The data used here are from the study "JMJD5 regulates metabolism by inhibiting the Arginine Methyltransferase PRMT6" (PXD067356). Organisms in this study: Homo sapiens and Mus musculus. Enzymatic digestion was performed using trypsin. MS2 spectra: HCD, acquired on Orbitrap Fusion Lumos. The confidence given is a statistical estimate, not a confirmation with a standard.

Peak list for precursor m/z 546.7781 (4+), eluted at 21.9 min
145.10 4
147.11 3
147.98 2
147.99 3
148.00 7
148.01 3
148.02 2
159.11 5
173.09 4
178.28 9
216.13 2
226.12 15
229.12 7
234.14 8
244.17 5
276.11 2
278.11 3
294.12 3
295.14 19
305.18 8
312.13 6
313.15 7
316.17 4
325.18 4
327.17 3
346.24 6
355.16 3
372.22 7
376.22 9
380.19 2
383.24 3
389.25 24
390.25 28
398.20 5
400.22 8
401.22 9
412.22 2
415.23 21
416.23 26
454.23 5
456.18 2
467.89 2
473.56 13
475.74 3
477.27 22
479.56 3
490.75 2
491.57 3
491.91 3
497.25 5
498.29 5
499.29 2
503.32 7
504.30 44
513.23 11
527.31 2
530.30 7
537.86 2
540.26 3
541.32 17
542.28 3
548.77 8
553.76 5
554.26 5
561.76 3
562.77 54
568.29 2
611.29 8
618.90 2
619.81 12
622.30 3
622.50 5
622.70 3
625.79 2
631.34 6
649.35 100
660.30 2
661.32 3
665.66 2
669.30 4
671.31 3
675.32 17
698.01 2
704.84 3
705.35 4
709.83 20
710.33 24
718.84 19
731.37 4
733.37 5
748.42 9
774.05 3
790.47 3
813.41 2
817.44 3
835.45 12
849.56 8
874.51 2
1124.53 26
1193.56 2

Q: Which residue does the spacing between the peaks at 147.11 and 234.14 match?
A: Observed difference: 87.03. Matching residue: serine (S). Residue mass: 87.03.

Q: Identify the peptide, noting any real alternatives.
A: SSHGSSKPQEVPQSVTATAASK 99%

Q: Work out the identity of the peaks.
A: internal TA-CO at 145.10, y1 at 147.11, internal TA at 173.09, y2-H2O at 216.13, internal PQ at 226.12, internal EV at 229.12, y2 at 234.14, b3-H2O at 294.12, internal PQS-H2O at 295.14, y3 at 305.18, b3 at 312.13, internal PQS at 313.15, y7-H2O(2+) at 316.17, y7(2+) at 325.18, internal PQE at 355.16, y4 at 376.22, internal SSKP at 400.22, internal VPQS at 412.22, internal PQEV at 454.23, b5 at 456.18, y5 at 477.27, b14(3+) at 479.56, b10(2+) at 513.23, p-H2O(4+) at 542.28, b11-H2O(2+) at 553.76, b11-NH3(2+) at 554.26, b11(2+) at 562.77, b12(2+) at 611.29, y7-H2O at 631.34, y7 at 649.35, b7 at 671.31, b13(2+) at 675.32, b14-H2O(2+) at 709.83, b14-H2O(2+) 13C at 710.33, b14(2+) at 718.84, y8 at 748.42, y9-H2O at 817.44, y9 at 835.45, b11 at 1124.53

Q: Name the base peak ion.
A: The peak at m/z 649.35 is y7: the last 7 residues (TATAASK), charge 1+.

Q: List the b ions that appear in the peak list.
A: b3, b5, b7, b10, b11, b12, b13 and b14.

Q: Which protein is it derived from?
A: Neurobeachin (NBEA, Q8NFP9, Homo sapiens), residues 1497 to 1518.